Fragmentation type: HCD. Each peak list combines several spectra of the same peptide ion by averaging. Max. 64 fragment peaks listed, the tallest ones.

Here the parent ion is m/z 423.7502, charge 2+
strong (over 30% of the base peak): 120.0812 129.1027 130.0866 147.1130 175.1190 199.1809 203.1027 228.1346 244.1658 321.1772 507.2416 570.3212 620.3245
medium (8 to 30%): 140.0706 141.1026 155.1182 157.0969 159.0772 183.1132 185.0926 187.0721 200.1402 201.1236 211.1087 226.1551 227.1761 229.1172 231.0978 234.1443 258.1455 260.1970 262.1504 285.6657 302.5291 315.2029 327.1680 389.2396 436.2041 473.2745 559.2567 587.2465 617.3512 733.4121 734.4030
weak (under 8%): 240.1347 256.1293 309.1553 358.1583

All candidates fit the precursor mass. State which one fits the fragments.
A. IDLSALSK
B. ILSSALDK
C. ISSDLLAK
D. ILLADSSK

Choice D (ILLADSSK). In terms of matched b and y ions, the counts are 4 for A, 4 for B, 3 for C and 8 for D.

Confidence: very strong
Annotation: y1-H2O (129.1027), y1-NH3 (130.0866), y1 (147.1130), a2 (199.1809), b2 (227.1761), y2 (234.1443), y3 (321.1772), y4 (436.2041), y5 (507.2416), y6 (620.3245), y7 (733.4121)